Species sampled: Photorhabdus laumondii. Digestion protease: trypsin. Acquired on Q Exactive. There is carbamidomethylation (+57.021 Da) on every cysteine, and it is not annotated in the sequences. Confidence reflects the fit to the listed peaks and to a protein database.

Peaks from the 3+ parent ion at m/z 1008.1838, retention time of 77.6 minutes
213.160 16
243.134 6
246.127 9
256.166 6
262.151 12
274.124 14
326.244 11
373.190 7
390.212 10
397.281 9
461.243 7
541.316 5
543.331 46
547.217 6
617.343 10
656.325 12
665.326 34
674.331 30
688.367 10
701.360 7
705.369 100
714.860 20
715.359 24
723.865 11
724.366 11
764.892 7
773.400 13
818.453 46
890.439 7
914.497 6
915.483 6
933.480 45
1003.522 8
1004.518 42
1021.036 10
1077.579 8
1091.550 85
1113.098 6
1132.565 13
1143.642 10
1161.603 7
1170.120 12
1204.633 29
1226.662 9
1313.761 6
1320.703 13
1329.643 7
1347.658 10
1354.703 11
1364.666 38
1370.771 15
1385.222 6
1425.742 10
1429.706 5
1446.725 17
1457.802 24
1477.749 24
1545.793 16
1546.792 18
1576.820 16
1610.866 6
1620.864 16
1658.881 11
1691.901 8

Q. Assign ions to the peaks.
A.
* 262.151 = y2
* 461.243 = y4
* 705.369 = y6
* 818.453 = y7
* 933.480 = y8
* 1004.518 = y9
* 1091.550 = y10
* 1204.633 = y11
* 1364.666 = y12
* 1477.749 = y13
* 1576.820 = y14
* 390.212 = b3
* 617.343 = b5
* 890.439 = b8
* 1003.522 = b9
* 1132.565 = b10
* 1347.658 = b12
* 674.331 = b12²⁺
* 1446.725 = b13
* 723.865 = b13²⁺
* 1545.793 = b14
* 773.400 = b14²⁺
* 1658.881 = b15
* 373.190 = b3-NH3
* 1329.643 = b12-H2O
* 665.326 = b12-H2O²⁺
* 1429.706 = b13-NH3
* 714.860 = b13-H2O²⁺
* 715.359 = b13-NH3²⁺
* 764.892 = b14-NH3²⁺
* 213.160 = int VL
* 243.134 = int LE
* 246.127 = int LC-CO
* 274.124 = int LC
* 724.366 = b13²⁺ 13C
* 1546.792 = b14 13C

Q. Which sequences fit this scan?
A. KFNQVASDLENTVVLCISADLPFAQSR
ID confidence: 99%
Runners-up: none in contention

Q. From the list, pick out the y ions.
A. y2, y4, y6, y7, y8, y9, y10, y11, y12, y13 and y14.

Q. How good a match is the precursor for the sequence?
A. Compared with the calculated m/z (1008.1816), the error amounts to +2.2 ppm.